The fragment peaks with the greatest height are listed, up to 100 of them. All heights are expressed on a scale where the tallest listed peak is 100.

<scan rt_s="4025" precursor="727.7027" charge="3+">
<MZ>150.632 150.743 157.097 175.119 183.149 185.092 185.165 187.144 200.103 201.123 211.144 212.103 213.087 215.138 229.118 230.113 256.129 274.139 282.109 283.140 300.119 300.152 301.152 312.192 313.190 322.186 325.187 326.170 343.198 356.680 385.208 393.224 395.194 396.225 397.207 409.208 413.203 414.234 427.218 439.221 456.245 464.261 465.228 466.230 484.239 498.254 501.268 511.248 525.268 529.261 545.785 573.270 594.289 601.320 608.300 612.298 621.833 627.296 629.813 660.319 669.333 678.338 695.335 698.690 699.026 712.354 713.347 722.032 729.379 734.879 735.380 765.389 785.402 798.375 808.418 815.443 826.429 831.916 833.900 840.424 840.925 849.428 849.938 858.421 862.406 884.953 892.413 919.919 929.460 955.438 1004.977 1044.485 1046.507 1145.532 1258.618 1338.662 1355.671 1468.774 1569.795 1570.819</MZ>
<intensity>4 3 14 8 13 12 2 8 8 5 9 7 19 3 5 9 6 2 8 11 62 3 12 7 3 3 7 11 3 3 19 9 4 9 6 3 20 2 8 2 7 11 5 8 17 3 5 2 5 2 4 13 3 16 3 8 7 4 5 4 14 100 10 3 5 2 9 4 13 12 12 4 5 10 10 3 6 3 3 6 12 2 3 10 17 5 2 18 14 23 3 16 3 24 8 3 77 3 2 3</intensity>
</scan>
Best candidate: SPDLAQTIPLTDAEQHAAFR 0.99
Modifications: none
Chemical formula: C95H149N27O32
Calculated mass: 2180.0862 Da
Precursor error: +0.0 ppm
Share of listed intensity explained: 83%
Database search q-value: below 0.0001
Species: Paracoccus denitrificans
Observed mass: 2180.086 Da
Order not shown by the fragments: none
Labelled peaks: 157.097 is a2; 175.119 is y1; 183.149 is internal IP-CO; 185.092 is b2; 187.144 is internal TI-CO; 200.103 is internal AQ; 201.123 is internal DL-CO; 211.144 is internal IP; 212.103 is internal QT-H2O; 213.087 is internal PD; 215.138 is internal TI; 229.118 is internal DL; 230.113 is internal QT; 282.109 is b3-H2O; 283.140 is internal AQT-H2O; 300.119 is b3; 301.152 is internal AQT; 312.192 is internal TIP; 322.186 is y2; 325.187 is internal QTI-H2O; 326.170 is internal PDL; 343.198 is internal QTI; 356.680 is y6-NH3++; 385.208 is a4; 393.224 is y3; 395.194 is b4-H2O; 397.207 is internal PDLA; 413.203 is b4; 414.234 is internal LAQT; 427.218 is internal PLTD; 456.245 is a5; 464.261 is y4; 465.228 is y8++; 466.230 is b5-H2O; 484.239 is b5; 498.254 is internal PLTDA; 525.268 is internal PDLAQ; 573.270 is y10++; 594.289 is b6-H2O; 601.320 is y5; 612.298 is b6; 627.296 is internal PLTDAE; 629.813 is y11++; 669.333 is y12-H2O++; 678.338 is y12++; 695.335 is b7-H2O; 698.690 is y19+++; 699.026 is y19+++ isotope; 712.354 is y6-NH3; 713.347 is b7; 722.032 is p-NH3+++; 729.379 is y6; 734.879 is y13++; 735.380 is y13++ isotope; 785.402 is y14++; 808.418 is b8-H2O; 826.429 is b8; 840.925 is y15-NH3++; 849.428 is y15++; 858.421 is y7; 884.953 is y16++; 929.460 is y8; 1044.485 is y9; 1145.532 is y10; 1258.618 is y11; 1355.671 is y12; 1569.795 is y14

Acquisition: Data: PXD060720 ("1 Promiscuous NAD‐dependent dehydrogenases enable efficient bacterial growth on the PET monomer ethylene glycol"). Organism(s): Paracoccus denitrificans SD1. Sample conditions: material: cells. For digestion, trypsin was used. Recorded with HCD fragmentation (instrument: Orbitrap Exploris 480).